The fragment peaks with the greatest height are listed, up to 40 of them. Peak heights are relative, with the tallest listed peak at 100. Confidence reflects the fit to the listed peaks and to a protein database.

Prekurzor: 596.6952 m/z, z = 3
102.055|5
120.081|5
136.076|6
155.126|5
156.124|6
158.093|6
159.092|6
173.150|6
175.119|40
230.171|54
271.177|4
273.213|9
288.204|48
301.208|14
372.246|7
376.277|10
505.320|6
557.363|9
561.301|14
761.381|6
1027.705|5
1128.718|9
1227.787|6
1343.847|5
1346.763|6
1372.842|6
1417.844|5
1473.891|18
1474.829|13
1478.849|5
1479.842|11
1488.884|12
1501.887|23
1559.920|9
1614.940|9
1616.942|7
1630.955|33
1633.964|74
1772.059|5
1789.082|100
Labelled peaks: 102.055 Imm-E | 158.093 y1-17 | 175.119 y1 | 230.171 whole tag | 271.177 y2-17 | 288.204 y2 | 557.363 b4 | 561.301 y5 | 761.381 y7 | 1027.705 b6 | 1227.787 b8
Interpretation: AAGK[TMT6plex]LK[TMT6plex]AEGSEIR
Reliability: 80%
Alternative assignments: other (confidence 20%)
Observed mass: 1787.064 Da

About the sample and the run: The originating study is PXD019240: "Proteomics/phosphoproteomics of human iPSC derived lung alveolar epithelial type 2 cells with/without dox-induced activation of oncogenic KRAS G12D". The sample comes from Homo sapiens. Conditions of this sample: strain: iPSC line with NKX2-1 GFP and SFTPC tdTomato reporters; material: iPSC-derived alveolar epithelial type 2 cells; genotype: doxycycline-inducible KRAS G12D in AAVS1; extract: whole proteome; tmt mix: doxycycline vs vehicle. The peptides come from proteins digested with trypsin. Spectra were acquired on Q Exactive HF-X. Processing: isotope clusters collapsed and converted to charge 1; other peaks left as measured.